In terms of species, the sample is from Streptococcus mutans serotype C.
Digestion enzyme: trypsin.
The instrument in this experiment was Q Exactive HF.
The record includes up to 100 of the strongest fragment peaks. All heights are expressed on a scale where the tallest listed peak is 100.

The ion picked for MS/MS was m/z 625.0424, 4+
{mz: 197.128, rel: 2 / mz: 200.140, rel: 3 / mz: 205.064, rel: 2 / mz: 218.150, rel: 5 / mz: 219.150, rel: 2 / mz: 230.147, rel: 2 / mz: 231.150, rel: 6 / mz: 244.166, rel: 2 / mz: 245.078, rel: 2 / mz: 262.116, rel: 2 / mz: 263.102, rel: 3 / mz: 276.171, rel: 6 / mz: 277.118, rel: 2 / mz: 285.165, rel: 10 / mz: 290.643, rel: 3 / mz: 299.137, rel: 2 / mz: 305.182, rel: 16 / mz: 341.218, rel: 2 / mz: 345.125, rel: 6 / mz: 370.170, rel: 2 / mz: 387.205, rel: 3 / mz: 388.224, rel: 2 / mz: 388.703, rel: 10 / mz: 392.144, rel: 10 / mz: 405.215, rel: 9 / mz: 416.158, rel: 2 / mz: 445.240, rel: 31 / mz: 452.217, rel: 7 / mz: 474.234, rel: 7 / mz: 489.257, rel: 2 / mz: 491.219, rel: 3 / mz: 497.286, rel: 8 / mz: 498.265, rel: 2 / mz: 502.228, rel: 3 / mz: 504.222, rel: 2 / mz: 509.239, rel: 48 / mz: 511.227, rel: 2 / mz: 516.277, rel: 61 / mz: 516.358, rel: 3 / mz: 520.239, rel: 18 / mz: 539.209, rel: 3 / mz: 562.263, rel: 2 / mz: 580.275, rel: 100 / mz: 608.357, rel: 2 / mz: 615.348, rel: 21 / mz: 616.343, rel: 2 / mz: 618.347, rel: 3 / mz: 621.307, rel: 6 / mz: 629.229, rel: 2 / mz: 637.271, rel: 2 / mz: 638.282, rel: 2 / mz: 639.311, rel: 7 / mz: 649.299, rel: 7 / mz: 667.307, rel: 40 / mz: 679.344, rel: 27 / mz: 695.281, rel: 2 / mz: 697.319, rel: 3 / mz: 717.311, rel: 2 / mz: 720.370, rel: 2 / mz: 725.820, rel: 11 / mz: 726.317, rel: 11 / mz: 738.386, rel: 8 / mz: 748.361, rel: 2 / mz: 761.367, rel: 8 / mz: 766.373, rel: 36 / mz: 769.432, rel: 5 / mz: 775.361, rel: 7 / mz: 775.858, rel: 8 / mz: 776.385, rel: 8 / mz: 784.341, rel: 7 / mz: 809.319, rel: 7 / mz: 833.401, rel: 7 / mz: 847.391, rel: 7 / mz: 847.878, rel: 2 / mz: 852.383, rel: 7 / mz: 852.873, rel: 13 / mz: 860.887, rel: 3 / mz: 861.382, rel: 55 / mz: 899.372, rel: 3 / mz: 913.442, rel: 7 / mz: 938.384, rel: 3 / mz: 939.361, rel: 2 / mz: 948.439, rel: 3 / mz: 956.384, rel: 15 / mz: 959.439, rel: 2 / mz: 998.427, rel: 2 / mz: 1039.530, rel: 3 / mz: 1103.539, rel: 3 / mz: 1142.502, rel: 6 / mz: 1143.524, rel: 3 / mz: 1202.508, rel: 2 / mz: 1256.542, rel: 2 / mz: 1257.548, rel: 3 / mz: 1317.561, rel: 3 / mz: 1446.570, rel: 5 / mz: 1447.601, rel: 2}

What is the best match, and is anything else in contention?
KFEDFVFNDNHGVN[Deamidated]GPVAGM[Oxidation]SAK
How sure: 90%

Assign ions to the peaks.
PV internal	197.13
y_2-H2O+	200.14
GM[Oxidation] internal	205.06
y_2+	218.15
ED internal	245.08
DF internal	263.10
b_2+	276.17
FE internal	277.12
y_6++	290.64
y_3+	305.18
b_3-H2O+	387.21
y_8++	388.70
FED internal	392.14
b_3+	405.22
y_5-CH4SO+	445.24
y_4+	452.22
y_5-H2O+	491.22
b_4-H2O+	502.23
y_5+	509.24
y_6-CH4SO+	516.28
b_4+	520.24
FEDF internal	539.21
y_6-H2O+	562.26
y_6+	580.28
y_7-CH4SO+	615.35
y_13++	621.31
a_5+	639.31
b_5-H2O+	649.30
b_5+	667.31
y_7+	679.34
b_11++	697.32
b_12-NH3++	717.31
b_12++	725.82
b_12++ M+1	726.32
a_6+	738.39
b_6-H2O+	748.36
b_6+	766.37
b_13++	775.36
b_13++ M+1	775.86
y_8+	776.39
b_22+++	784.34
b_15-H2O++	852.38
b_15-NH3++	852.87
b_15++	861.38
b_7+	913.44
y_10+	948.44
b_17++	959.44
b_9+	1142.50
b_10+	1256.54

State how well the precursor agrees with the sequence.
Since the calculated m/z is 625.0418, the error works out to +1.0 ppm.

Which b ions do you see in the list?
b2, b3, b4, b5, b6, b7, b9, b10, b11, b12, b13, b15, b17 and b22.

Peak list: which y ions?
y2, y3, y4, y5, y6, y7, y8, y10 and y13.

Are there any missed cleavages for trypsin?
Yes; the enzyme missed 1, after K1.